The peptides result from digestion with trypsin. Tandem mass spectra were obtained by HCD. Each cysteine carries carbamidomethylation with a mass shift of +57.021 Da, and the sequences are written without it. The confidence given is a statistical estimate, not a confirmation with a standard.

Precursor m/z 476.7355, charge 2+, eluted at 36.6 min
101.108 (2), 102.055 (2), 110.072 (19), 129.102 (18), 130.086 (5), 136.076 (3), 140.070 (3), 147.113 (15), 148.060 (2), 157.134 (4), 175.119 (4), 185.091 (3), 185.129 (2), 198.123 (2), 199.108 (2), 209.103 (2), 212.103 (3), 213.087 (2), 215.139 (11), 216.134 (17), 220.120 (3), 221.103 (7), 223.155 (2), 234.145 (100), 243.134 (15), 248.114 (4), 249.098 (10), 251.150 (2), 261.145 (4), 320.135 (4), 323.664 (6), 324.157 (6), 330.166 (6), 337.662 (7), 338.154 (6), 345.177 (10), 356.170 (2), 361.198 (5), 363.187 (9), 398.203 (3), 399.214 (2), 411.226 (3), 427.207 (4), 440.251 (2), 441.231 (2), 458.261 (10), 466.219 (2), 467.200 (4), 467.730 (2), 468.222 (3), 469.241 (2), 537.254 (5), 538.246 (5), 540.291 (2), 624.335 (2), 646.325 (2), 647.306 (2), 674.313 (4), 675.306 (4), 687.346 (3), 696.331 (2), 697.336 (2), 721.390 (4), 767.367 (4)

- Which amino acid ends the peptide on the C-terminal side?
  Residue: glutamate (E).

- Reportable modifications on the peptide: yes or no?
  No, nothing to report.

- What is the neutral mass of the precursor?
  Mass (neutral) 951.456 Da, computed as (m/z − 1.00728) × 2.

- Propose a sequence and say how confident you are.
  QHAFAHIE
Confidence in the match: 0.99

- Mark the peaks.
  immonium H at 110.07, y2-H2O at 243.13, b2-NH3 at 249.10, b6-H2O(2+) at 337.66, b6-NH3(2+) at 338.15, b5-NH3 at 538.25, b5-H2O at 537.25, y2 at 261.15, int(HAFA) at 427.21, b6-NH3 at 675.31, b3-NH3 at 320.14, b6-H2O at 674.31, b2-H2O at 248.11, b4-NH3 at 467.20, y6 at 687.35, precursor-NH3(2+) at 468.22, y3 at 398.20, precursor-H2O(2+) at 467.73, y1 at 148.06, int(HAF) at 356.17, b4-H2O at 466.22, immonium E at 102.06, y4 at 469.24

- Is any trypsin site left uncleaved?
  No missed sites.

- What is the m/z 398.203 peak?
  Peak m/z 398.203 -> y3: the last 3 residues (HIE), charge 1+.

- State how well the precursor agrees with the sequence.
  The error is +0.2 ppm, given a calculated m/z of 476.7354.

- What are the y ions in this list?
  y1, y2, y3, y4 and y6.